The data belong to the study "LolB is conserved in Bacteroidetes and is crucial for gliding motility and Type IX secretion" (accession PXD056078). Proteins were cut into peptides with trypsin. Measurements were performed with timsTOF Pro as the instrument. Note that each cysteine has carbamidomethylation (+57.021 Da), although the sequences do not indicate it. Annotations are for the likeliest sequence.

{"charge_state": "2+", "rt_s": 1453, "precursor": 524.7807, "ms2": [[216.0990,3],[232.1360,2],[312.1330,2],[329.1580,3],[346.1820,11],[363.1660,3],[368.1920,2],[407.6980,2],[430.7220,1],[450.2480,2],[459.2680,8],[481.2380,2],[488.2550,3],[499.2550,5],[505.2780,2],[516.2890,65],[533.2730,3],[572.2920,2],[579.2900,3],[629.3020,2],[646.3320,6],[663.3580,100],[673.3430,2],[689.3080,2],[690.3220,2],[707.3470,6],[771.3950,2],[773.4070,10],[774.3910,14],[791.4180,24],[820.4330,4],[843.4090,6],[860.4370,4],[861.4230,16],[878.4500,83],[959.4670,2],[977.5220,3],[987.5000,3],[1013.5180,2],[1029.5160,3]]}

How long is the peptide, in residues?
It has 10 residues.

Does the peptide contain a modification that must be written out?
None.

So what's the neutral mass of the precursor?
The m/z less the proton mass (1.00728), all multiplied by 2, is 1047.547 Da.

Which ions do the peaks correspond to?
  346.1820 y3 +NGR
  459.2680 y4 +L
  516.2890 y5 +G
  663.3580 y6 +F
  791.4180 y7 +Q
  878.4500 y8 +S
  977.5220 y9 +V
  533.2730 b5
  329.1580 y3-NH3
  646.3320 y6-NH3
  774.3910 y7-NH3
  860.4370 y8-H2O
  861.4230 y8-NH3
  430.7220 y8-H2O^2
  368.1920 b4-H2O
  505.2780 a5
  216.0990 int SQ
  363.1660 int SQF

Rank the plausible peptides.
AVSQFGLNGR
Confidence: 0.99
Other possibilities: none